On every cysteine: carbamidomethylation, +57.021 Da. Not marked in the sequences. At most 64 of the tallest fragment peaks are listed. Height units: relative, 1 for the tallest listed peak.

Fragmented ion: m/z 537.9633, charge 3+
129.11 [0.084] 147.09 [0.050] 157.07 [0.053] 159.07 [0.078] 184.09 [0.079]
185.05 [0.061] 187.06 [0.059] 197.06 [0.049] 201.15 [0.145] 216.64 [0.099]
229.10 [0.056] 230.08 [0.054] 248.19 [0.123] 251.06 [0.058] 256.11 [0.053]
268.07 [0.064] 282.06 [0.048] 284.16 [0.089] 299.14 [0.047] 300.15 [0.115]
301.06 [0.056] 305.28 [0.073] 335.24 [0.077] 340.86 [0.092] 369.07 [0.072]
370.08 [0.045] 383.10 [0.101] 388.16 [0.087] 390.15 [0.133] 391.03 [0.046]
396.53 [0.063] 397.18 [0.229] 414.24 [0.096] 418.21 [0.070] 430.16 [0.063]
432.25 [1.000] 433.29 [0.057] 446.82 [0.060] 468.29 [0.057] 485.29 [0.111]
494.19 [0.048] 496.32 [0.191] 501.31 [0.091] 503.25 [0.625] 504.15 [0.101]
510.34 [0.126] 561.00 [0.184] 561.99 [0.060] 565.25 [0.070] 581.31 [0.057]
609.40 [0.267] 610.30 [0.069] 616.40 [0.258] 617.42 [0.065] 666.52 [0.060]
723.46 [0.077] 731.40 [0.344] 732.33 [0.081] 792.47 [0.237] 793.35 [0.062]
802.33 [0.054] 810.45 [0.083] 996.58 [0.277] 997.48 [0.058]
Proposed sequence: VPWLIGGSADLAPSTK
Conf.: 99%
Modified residues: none
Chemical formula: C74H118N18O22
Calculated mass: 1610.8668 Da
Precursor mass error: +0.8 ppm
Neutral mass: 1610.868 Da
Annotation:
| m/z | ion |
|---|---|
| 432.25 | y(4) |
| 503.25 | y(5) |
| 731.40 | y(7) |
| 996.58 | b(10) |
| 609.40 | b(5) |
| 616.40 | y(6) |
| 792.47 | b(8)-H2O |
| 496.32 | b(4) |
| 248.19 | y(2) |
| 485.29 | y(5)-H2O |
| 504.15 | y(5) isotope |
| 383.10 | b(3) |
| 216.64 | y(4) 2+ |
| 414.24 | y(4)-H2O |
| 129.11 | y(1)-H2O |
| 810.45 | b(8) |
| 732.33 | y(7) isotope |
| 159.07 | imm. W |
| 723.46 | b(7) |
| 335.24 | y(3) |
| 610.30 | b(5) isotope |
| 617.42 | y(6) isotope |
| 793.35 | b(8)-H2O isotope |
| 666.52 | b(6) |
| 997.48 | b(10) isotope |
| 433.29 | y(4) isotope |
| 468.29 | a(4) |
| 147.09 | y(1) |
| 197.06 | b(2) |

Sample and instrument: The study covers Rhizobium sp. Leaf68 and Sphingomonas sp. Leaf257. The proteins were cleaved with trypsin. Instrument: Orbitrap Fusion; fragmentation: HCD. Low-resolution MS/MS; allow 0.5 m/z on fragment masses.